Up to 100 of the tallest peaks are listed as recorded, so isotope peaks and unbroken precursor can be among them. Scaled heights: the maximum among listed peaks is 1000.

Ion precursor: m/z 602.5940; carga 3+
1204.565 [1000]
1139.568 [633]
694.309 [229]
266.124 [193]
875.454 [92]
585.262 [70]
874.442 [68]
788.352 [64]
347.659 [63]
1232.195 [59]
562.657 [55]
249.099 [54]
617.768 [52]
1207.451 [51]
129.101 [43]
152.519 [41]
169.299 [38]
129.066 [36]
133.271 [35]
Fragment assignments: b(6) = 694.309; b(6)(2+) = 347.659; y(7)-CH4SO = 788.352
Possible peptides:
1) KTTSM(ox)EPYDSEQM(ox)AR: 60%
2) another sequence or form: 40%

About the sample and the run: Organisms in this study: Spodoptera frugiperda and Trichoplusia ni. Conditions of this sample: strain: High Five; material: cells; extract: tryptic peptides, high pH reversed-phase prefractionated; method: MaxQuant Andromeda peak list, HCD FTMS. The proteins were cleaved with trypsin. Peaks come from MaxQuant's processed lists, in which most multiply charged fragments are given as 1+.